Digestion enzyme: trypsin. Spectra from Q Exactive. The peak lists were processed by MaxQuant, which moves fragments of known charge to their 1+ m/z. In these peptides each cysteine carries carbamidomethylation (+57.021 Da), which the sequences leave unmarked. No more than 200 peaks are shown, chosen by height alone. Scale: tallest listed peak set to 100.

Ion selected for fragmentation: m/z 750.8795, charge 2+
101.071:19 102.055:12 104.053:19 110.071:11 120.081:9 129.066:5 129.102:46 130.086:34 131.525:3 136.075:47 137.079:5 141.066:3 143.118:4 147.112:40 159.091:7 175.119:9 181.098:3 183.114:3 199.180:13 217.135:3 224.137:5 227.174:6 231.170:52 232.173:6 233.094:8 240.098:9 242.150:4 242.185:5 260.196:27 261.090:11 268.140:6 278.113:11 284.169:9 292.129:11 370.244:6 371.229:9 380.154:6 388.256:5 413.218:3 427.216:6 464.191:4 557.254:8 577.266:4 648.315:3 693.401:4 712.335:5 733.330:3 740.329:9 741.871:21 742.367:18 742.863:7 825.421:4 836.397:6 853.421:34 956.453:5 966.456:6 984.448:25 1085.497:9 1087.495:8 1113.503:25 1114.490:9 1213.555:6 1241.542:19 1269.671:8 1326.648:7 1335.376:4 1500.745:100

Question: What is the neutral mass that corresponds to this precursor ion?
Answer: 1499.744 Da, the result of (m/z minus 1.00728) times 2.

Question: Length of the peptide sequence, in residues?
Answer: Peptide length = 11 residues.

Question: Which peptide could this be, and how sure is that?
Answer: QREYYLMEQLK (high)

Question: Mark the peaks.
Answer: 101.071 a1, 102.055 immonium E, 104.053 immonium M, 129.102 y1-H2O, 130.086 y1-NH3, 136.075 immonium Y, 137.079 immonium Y isotope, 147.112 y1, 233.094 int(ME-CO), 242.150 int(QL), 242.185 y2-H2O, 260.196 y2, 261.090 int(ME), 268.140 b2-NH3, 370.244 y3-H2O, 371.229 y3-NH3, 388.256 y3, 427.216 b6++, 557.254 b8++, 577.266 b4, 712.335 a5, 740.329 b5, 741.871 prec-H2O++, 742.367 prec-H2O++ isotope, 742.863 prec-H2O++ 2nd isotope, 825.421 a6, 836.397 b6-NH3, 853.421 b6, 966.456 b7-H2O, 984.448 b7, 1113.503 b8, 1241.542 b9, 1500.745 prec

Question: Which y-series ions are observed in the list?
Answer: y1, y2 and y3.

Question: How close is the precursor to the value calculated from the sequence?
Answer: From the calculated m/z, 750.8794, an error of +0.1 ppm follows.

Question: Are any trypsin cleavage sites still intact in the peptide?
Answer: 1 left uncut: after R2.